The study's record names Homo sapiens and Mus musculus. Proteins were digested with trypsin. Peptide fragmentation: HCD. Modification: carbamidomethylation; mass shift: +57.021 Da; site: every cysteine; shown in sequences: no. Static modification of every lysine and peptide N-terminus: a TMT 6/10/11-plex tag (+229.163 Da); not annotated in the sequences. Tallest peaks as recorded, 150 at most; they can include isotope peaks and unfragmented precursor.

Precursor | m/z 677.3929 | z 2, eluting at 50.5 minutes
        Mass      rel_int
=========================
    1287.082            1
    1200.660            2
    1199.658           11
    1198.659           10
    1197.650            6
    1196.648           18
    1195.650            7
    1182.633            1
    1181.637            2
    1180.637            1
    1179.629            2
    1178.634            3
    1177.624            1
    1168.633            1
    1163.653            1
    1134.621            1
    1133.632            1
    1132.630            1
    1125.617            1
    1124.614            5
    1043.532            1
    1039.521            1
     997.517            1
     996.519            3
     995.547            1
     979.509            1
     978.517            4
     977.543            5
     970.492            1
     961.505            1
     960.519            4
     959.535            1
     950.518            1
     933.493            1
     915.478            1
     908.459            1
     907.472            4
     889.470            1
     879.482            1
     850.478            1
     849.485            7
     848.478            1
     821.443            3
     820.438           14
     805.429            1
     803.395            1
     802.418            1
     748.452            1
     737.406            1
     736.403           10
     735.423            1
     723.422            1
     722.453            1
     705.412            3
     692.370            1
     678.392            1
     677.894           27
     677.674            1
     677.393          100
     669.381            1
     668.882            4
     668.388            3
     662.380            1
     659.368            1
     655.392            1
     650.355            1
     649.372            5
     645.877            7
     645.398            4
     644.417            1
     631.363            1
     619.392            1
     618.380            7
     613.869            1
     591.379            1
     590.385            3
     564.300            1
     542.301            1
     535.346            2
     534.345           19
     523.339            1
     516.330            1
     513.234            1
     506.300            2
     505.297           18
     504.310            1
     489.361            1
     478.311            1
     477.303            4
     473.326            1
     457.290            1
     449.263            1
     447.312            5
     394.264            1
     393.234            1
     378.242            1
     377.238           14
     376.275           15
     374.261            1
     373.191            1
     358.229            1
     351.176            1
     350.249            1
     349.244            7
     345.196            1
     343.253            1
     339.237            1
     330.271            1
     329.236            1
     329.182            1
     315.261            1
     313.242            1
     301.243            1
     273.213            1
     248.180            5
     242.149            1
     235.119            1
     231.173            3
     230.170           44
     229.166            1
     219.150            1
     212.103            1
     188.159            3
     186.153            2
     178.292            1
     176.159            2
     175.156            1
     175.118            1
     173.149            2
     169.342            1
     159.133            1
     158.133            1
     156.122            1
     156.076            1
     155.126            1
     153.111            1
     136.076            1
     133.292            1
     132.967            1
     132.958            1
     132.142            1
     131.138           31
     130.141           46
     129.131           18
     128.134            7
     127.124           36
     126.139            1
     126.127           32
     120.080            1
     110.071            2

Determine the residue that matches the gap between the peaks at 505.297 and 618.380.
Observed 113.083, residue mass 113.084, matched to leucine or isoleucine (L/I).

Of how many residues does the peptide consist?
8 residues.

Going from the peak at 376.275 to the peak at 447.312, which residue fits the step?
A difference of 71.037 is observed; it matches alanine (A), residue mass 71.037.

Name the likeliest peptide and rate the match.
1) FQLSDSAK (prob. 0.99)

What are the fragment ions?
677.393,prec^2+
130.141,reporter ion
230.170,whole tag
127.124,reporter ion
126.127,reporter ion
131.138,reporter ion
677.894,prec^2+ isotope
534.345,y3
129.131,reporter ion
505.297,b2
376.275,y1
820.438,b5
377.238,b1
736.403,y5
849.485,y6
349.244,a1
618.380,b3
128.134,reporter ion
447.312,y2
977.543,y7
649.372,y4
978.517,b7
960.519,y7-NH3
668.882,prec-NH3^2+
907.472,b6
477.303,a2
590.385,a3
821.443,b5 isotope
668.388,prec-H2O^2+
705.412,b4
231.173,whole tag isotope
506.300,b2 isotope
535.346,y3 isotope
678.392,prec^2+ 2nd isotope
669.381,prec-NH3^2+ isotope
959.535,y7-H2O
737.406,y5 isotope
132.142,reporter ion isotope
378.242,b1 isotope
242.149,int(QL)
950.518,a7
631.363,y4-H2O
879.482,a6
120.080,F immonium
478.311,a2 isotope
350.249,a1 isotope
329.182,int(QLS)
516.330,y3-H2O

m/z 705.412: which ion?
The ion b4 gives the peak at m/z 705.412; it corresponds to the first 4 residues (FQLS), charge 1+.

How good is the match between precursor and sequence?
The expected m/z is 677.3926, making the error +0.5 ppm.

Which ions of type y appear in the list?
y1, y2, y3, y4, y5, y6 and y7.

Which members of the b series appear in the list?
b1, b2, b3, b4, b5, b6 and b7.